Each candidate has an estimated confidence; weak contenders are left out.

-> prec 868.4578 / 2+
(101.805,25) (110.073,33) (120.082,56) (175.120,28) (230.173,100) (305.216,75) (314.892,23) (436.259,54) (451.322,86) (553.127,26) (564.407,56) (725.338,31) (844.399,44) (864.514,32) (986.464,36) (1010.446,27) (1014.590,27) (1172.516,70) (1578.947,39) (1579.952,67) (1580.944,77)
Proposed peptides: {"(+304.21)-MEC(+57.02)FNADLK(+304.21)": "high, 99%"}
Modifications: a TMTpro tag on the N-terminus, carbamidomethylation on C3 and a TMTpro tag on K9
Formula: C63[13C]14H124N14[15N]4O22S2
Calculated monoisotopic mass: 1734.8930 Da
Precursor error: +4.6 ppm
Intensity explained: 49%
Backbone bonds with an ion: 6 of 8
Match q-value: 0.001
From protein: Sorting nexin-30 (Snx30, Q8CE50)
Residues: 379-387
Taxon: Mus musculus
Observed mass: 1734.901 Da
Stretches of unproven order: E2-C3, A6-D7
What each peak is: 120.082 -> imm. F, 305.216 -> tag ion, 436.259 -> b1, 451.322 -> y1, 564.407 -> y2, 725.338 -> b3, 864.514 -> y5, 986.464 -> b5, 1172.516 -> b7

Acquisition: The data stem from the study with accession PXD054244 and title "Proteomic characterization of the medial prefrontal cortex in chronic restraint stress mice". Biological source: Mus musculus. Recorded for this sample: material: medial prefrontal cortex. The enzyme used for digestion was trypsin. The peptides were measured on Orbitrap Fusion Lumos.